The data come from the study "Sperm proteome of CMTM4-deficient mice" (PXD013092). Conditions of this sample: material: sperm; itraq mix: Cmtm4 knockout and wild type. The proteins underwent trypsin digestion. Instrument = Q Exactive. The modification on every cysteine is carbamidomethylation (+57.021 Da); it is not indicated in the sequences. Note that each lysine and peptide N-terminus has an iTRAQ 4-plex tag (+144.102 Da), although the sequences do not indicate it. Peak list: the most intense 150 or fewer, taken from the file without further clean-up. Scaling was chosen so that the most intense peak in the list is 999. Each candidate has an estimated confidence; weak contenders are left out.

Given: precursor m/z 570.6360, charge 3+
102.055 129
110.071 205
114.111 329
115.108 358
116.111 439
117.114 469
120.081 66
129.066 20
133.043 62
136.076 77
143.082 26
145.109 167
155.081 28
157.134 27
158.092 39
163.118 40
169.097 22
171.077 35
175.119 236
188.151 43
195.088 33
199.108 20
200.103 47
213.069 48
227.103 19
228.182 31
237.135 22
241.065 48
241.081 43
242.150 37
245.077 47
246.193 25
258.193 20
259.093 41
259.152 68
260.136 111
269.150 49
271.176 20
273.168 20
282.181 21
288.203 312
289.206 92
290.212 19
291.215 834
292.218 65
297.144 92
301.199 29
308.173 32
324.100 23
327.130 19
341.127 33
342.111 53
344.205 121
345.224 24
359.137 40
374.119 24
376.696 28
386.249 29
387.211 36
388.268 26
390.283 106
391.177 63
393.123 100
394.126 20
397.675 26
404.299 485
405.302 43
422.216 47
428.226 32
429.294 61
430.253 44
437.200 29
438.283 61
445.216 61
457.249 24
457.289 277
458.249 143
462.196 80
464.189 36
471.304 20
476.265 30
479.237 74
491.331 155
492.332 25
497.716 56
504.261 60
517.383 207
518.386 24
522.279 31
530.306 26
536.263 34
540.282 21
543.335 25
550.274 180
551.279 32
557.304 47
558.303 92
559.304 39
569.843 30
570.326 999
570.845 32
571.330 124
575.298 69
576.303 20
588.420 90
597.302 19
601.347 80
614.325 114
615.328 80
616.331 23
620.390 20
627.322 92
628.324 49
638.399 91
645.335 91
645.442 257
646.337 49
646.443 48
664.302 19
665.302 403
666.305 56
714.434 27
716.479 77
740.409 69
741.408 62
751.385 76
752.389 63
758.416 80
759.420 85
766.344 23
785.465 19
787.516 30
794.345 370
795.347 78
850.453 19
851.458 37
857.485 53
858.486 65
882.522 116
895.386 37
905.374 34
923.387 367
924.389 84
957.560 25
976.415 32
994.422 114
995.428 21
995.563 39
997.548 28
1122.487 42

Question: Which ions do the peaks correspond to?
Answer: 291.215 = y1; 404.299 = y2; 117.114 = reporter ion; 116.111 = reporter ion; 665.302 = b5; 794.345 = b6; 923.387 = b7; 115.108 = reporter ion; 114.111 = reporter ion; 645.442 = y5; 517.383 = y3; 550.274 = b4; 145.109 = cleaved tag; 102.055 = imm(E); 994.422 = b8; 588.420 = y4; 924.389 = b7 13C; 795.347 = b6 13C; 716.479 = y6; 136.076 = imm(Y); 479.237 = b3; 259.152 = b1; 292.218 = y1 13C; 666.305 = b5 13C; 646.443 = y5 13C; 200.103 = int. AAG; 245.077 = int. DE; 422.216 = b2; 405.302 = y2 13C; 241.081 = int. EE-H2O; 1122.487 = b10; 259.093 = int. EE; 242.150 = int. GAL; 895.386 = a7; 905.374 = b7-H2O; 551.279 = b4 13C; 976.415 = b8-H2O; 522.279 = a4; 787.516 = y7; 143.082 = int. AA; 374.119 = int. DEE; 518.386 = y3 13C; 766.344 = a6; 995.428 = b8 13C; 129.066 = int. GA

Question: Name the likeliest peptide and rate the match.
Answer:
1. NYGADEEAAGALLK [0.99]

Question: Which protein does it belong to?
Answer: Spectrin alpha chain, erythrocytic 1 (Spta1, P08032), residues 924 to 937.